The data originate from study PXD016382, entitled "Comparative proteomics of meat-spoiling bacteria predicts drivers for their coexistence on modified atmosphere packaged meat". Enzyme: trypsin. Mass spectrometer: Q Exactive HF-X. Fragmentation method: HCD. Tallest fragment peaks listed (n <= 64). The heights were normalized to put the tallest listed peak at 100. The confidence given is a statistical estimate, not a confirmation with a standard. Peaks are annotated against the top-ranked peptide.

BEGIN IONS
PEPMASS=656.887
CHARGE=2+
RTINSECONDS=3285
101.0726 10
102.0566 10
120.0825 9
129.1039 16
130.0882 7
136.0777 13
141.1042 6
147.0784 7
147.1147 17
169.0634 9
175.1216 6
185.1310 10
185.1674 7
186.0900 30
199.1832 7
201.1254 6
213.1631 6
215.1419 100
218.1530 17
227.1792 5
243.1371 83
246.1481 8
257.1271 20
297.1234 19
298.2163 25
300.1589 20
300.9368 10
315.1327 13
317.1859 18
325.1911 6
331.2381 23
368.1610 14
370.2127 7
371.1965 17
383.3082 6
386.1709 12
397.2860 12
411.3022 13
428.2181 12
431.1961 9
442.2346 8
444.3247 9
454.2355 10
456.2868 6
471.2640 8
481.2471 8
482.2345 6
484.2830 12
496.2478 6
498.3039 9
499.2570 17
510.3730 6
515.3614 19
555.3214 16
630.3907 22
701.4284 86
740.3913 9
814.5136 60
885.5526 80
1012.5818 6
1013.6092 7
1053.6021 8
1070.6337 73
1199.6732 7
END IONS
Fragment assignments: y1 (147.1147), y2 (218.1530), y3 (331.2381), y4 (444.3247), y5 (515.3614), y6 (630.3907), y7 (701.4284), y8 (814.5136), y9 (885.5526), y10 (1013.6092), y11 (1070.6337), y12 (1199.6732), b2 (243.1371), b3 (300.1589), b4 (428.2181), b5 (499.2570), y1-18 (129.1039), y1-17 (130.0882), y2-17 (201.1254), y10-18^2 (498.3039), y11-17 (1053.6021), b5-18 (481.2471), b5-17 (482.2345), a2 (215.1419), a5 (471.2640), int. AI (185.1310), int. GQ (186.0900), int. IL-28 (199.1832), int. IL (227.1792), int. GQA (257.1271), int. EGQ-18 (297.1234), int. AIL (298.2163), int. EGQ (315.1327), int. GQAI (370.2127), int. AIAD (371.1965), int. EGQA (386.1709), imm. Q (101.0726), imm. E (102.0566)
Match: LEGQAIADAILAK
Confidence: firm
Mods: none | Molecular formula: C58H101N15O19 | Cleavages seen: 12 of 12 | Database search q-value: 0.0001 | Protein's organism: Carnobacterium maltaromaticum | Order not shown by the fragments: none